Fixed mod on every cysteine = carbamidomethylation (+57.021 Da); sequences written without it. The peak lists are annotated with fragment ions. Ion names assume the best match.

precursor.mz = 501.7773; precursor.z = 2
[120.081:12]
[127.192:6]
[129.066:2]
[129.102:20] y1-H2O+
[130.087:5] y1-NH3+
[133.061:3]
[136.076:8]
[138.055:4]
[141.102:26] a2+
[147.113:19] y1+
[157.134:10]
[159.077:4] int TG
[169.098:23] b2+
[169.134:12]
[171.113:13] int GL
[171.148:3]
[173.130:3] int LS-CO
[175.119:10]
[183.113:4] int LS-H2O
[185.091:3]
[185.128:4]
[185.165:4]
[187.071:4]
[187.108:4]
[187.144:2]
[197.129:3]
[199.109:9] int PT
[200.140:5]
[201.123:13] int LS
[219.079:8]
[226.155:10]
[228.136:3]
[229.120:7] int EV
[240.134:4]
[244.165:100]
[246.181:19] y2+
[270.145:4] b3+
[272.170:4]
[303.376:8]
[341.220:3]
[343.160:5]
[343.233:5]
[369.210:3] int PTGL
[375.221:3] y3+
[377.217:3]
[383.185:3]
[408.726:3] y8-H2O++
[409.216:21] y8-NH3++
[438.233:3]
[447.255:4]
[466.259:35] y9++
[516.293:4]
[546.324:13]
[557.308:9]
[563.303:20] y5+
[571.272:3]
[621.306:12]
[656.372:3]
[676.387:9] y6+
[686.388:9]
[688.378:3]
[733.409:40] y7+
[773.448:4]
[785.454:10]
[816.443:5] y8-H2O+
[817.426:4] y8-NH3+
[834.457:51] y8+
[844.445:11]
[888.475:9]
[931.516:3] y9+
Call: APTGLSTEVK
Chance of being right: 99%
Calculated monoisotopic mass: 1001.5393 Da
Mass error: +0.7 ppm
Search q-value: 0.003
Observed mass: 1001.540 Da

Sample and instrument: Digested with trypsin. The spectra were recorded with HCD fragmentation.